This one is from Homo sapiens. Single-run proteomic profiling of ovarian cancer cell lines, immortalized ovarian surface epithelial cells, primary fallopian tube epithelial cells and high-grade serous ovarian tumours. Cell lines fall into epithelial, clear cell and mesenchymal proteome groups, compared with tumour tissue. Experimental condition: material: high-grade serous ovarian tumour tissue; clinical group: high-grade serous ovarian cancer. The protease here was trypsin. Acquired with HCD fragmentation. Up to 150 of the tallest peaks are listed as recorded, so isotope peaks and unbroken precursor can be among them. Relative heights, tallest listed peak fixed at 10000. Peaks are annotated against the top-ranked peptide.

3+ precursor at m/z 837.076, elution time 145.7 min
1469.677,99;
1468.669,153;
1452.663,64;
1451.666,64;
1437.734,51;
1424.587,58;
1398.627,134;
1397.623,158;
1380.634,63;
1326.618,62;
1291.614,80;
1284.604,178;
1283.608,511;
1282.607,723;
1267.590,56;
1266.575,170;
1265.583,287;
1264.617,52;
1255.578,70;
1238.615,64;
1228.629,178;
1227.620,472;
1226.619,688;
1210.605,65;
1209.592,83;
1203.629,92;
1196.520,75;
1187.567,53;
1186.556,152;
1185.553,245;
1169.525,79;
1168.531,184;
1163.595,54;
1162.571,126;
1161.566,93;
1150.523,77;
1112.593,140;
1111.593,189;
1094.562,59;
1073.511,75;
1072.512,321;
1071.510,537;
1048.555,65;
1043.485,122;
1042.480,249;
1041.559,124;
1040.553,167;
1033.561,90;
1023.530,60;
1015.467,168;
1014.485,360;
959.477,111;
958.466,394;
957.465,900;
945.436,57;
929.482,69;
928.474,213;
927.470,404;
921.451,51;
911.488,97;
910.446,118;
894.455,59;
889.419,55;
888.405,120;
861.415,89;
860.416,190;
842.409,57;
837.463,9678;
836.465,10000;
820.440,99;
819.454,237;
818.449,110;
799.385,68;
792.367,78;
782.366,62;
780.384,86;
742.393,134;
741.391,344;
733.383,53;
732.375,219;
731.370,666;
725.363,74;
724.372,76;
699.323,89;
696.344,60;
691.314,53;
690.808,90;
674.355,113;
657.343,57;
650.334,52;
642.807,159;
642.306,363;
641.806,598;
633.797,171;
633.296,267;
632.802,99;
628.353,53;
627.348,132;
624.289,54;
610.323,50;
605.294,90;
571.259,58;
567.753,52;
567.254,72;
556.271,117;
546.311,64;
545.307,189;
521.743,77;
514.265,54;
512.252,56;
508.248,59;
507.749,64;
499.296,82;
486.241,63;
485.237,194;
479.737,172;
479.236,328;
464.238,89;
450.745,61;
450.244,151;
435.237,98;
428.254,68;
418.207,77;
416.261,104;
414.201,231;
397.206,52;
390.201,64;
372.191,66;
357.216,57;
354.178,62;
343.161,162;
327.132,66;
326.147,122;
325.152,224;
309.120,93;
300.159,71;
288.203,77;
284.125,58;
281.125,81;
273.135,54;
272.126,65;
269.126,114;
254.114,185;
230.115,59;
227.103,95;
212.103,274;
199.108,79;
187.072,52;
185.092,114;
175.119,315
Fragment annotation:
y1 175.119
y2 288.203
y3 416.261
y4 545.307
y5 674.355
y6 731.370
y7 860.416
y8 957.465
y8++ 479.236
y9 1014.485
y9++ 507.749
y10 1071.510
y11 1185.553
y12 1282.607
y12++ 641.806
y13 1397.623
y13++ 699.323
y14 1468.669
b3 357.216
b4 428.254
b6 627.348
b7 741.391
b8 927.470
b8++ 464.238
b9 1040.553
b10 1111.593
b11 1226.619
y7-H2O 842.409
y11-NH3 1168.531
y12-NH3 1265.583
y12-H2O++ 632.802
y12-NH3++ 633.296
y13-NH3++ 690.808
b6-NH3 610.323
b8-NH3 910.446
b9-NH3 1023.530
b10-NH3 1094.562
b11-NH3 1209.592
b11-NH3++ 605.294
internal DA 187.072
internal PE-CO 199.108
internal PN 212.103
internal PE 227.103
internal PNG 269.126
internal ADP 284.125
internal IDA 300.159
internal PNGG 326.147
internal DPN 327.132
y8++ iso1 479.737
y9++ iso1 508.248
y4 iso1 546.311
b6 iso1 628.353
y12-NH3++ iso1 633.797
y12++ iso1 642.306
y12++ iso2 642.807
y13-NH3++ iso1 691.314
y6 iso1 732.375
y6 iso2 733.383
b7 iso1 742.393
y7 iso1 861.415
b8 iso1 928.474
b8 iso2 929.482
y8 iso1 958.466
y8 iso2 959.477
b9 iso1 1041.559
y10 iso1 1072.512
y10 iso2 1073.511
b10 iso1 1112.593
y11-NH3 iso1 1169.525
y11 iso1 1186.556
y11 iso2 1187.567
b11-NH3 iso1 1210.605
b11 iso1 1227.620
b11 iso2 1228.629
y12 iso1 1283.608
y12 iso2 1284.604
y13 iso1 1398.627
y14 iso1 1469.677
Likeliest peptide: KIDAAQNWLADPNGGPEGEEQIR isolated at M+1
Confidence in the match: probable, 90%
Other contenders: none
PTMs: none | Chemical formula: C107H166N32O38 | Theoretical neutral mass: 2507.2041 Da | Bond coverage: 19 of 22 | Source protein: Vinculin (VCL, P18206) | Order not shown by the fragments: K1-D3, A5-Q6